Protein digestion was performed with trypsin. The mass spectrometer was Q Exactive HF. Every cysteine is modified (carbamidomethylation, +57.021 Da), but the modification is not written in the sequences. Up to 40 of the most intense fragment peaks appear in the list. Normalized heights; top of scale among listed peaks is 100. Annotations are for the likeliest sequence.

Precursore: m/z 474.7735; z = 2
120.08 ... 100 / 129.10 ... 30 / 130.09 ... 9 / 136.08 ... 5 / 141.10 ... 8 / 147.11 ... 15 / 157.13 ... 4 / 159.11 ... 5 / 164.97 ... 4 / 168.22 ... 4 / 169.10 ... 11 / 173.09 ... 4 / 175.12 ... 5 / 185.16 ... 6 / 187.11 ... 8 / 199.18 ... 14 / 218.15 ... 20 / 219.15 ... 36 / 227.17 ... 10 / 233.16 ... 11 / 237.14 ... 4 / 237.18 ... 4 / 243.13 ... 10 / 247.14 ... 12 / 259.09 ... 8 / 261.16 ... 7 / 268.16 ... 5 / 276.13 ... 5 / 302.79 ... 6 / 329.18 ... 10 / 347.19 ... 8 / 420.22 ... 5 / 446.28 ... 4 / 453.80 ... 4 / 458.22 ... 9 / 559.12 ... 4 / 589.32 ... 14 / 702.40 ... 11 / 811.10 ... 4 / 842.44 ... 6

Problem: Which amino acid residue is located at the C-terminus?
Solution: K = lysine.

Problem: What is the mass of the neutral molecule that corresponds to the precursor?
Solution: M = (m/z − 1.00728) × 2 = 947.532 Da.

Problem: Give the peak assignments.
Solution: y(1) +K 147.11, y(2) +A 218.15, y(3) +E 347.19, y(5) +IE 589.32, y(6) +L 702.40, b(2) +VF 247.14, y(1)-H2O 129.10, y(1)-NH3 130.09, y(3)-H2O 329.18, y(4)-H2O 458.22, a(2) 219.15, int. LI-CO 199.18, int. LI 227.17, int. FL-CO 233.16, int. IE 243.13, int. EE 259.09, int. FL 261.16, imm. F 120.08

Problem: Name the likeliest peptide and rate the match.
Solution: VFLIEEAK (99%)

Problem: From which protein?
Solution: Protease (PMI1590, B4EYA4, Proteus mirabilis), residues 239 to 246.

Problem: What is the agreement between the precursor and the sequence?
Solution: Calculated m/z 474.7737 implies an error of -0.4 ppm.

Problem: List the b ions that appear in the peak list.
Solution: b2.